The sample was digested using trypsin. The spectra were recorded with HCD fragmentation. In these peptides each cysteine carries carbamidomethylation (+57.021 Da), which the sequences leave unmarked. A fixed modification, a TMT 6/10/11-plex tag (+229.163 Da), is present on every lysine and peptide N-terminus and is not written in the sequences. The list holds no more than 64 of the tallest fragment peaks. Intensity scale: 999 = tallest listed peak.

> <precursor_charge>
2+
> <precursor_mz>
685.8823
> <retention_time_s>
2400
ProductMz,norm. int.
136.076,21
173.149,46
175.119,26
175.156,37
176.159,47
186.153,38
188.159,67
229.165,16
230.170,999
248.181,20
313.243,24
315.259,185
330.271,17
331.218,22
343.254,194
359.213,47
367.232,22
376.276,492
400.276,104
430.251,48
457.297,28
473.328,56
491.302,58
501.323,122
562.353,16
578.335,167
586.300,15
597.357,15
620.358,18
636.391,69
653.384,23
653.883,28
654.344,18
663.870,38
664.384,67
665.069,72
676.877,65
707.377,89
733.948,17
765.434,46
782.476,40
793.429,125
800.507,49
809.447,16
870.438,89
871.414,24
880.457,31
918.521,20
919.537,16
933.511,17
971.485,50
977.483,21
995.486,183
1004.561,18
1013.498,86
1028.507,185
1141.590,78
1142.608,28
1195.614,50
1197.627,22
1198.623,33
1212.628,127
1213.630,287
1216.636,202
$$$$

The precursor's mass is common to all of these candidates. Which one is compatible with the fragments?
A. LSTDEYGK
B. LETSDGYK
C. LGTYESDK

C: LGTYESDK. The matched b and y ions number 4 for A, 4 for B and 14 for C.

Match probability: 99%
Identified fragments: 230.170 intact tag, 376.276 y1, 343.254 b1, 315.259 a1, 1028.507 y7, 995.486 b7, 578.335 y3, 793.429 b5, 501.323 b3, 400.276 b2, 707.377 y4, 870.438 y5, 636.391 a4, 664.384 b4, 676.877 precursor-H2O++, 491.302 y2, 473.328 a3, 971.485 y6, 765.434 a5, 880.457 b6, 136.076 imm. Y, 977.483 b7-H2O